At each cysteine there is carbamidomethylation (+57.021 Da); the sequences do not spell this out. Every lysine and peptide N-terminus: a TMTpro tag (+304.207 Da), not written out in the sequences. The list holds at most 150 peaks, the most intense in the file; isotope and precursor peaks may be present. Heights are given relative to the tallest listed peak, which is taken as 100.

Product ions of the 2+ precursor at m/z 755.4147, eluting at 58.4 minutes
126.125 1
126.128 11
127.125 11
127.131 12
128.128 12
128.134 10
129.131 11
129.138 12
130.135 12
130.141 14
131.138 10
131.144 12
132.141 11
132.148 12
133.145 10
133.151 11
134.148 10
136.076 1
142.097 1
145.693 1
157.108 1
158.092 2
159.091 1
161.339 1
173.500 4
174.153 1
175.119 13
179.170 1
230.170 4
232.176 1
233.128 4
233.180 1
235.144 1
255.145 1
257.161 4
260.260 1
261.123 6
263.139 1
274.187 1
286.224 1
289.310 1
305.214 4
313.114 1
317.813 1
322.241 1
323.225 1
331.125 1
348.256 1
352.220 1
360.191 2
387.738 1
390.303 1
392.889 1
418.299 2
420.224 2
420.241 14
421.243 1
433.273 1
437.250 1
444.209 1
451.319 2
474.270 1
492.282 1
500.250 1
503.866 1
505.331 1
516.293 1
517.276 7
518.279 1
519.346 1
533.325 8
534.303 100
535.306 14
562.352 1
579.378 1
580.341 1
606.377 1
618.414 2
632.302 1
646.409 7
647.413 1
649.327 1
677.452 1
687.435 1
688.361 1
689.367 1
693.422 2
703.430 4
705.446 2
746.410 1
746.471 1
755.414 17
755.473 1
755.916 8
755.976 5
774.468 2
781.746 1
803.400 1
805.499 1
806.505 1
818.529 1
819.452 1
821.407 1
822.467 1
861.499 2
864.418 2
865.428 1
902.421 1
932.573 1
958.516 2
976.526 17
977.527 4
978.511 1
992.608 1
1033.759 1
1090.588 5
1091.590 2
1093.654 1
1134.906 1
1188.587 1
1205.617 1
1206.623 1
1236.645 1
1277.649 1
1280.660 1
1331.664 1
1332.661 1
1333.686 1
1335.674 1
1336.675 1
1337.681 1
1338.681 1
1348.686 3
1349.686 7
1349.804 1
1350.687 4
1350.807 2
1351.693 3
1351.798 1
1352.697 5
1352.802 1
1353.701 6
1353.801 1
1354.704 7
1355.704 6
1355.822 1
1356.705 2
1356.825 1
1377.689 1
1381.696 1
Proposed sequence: DILGASDPYVR (prob. 99%)
Chemical formula: C61[13C]7H109N15[15N]2O21; Calculated mass: 1508.8159 Da
Peak assignments:
mz,ion
175.12,y(1)
274.19,y(2)
437.25,y(3)
534.30,y(4)
649.33,y(5)
864.42,y(8)
1090.59,y(10)
420.24,b(1)
533.33,b(2)
646.41,b(3)
703.43,b(4)
774.47,b(5)
861.50,b(6)
976.53,b(7)
1236.65,b(9)
157.11,y(1)-H2O
158.09,y(1)-NH3
257.16,y(2)-NH3
420.22,y(3)-NH3
516.29,y(4)-H2O
517.28,y(4)-NH3
632.30,y(5)-NH3
958.52,b(7)-H2O
505.33,a(2)
618.41,a(3)
746.47,a(5)
746.41,parent-H2O 2+
755.41,parent 2+
233.13,internal-PY-CO
235.14,internal-YV-CO
261.12,internal-PY
263.14,internal-YV
331.13,internal-GASD
360.19,internal-PYV
136.08,Y immonium
305.21,intact tag
126.13,tag reporter
126.13,tag reporter
127.13,tag reporter
127.13,tag reporter
128.13,tag reporter
128.13,tag reporter
129.13,tag reporter
129.14,tag reporter
130.14,tag reporter
130.14,tag reporter
131.14,tag reporter
131.14,tag reporter
132.14,tag reporter
132.15,tag reporter
133.15,tag reporter
133.15,tag reporter
134.15,tag reporter
421.24,b(1) isotope
518.28,y(4)-NH3 isotope
535.31,y(4) isotope
647.41,b(3) isotope
755.92,parent 2+ isotope
865.43,y(8) isotope
977.53,b(7) isotope
1091.59,y(10) isotope

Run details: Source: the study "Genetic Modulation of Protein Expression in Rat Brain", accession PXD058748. Biological source: Rattus norvegicus. Sample conditions: material: whole brain. Proteolysis: trypsin. Precursors were fragmented using HCD; instrument: Orbitrap Fusion.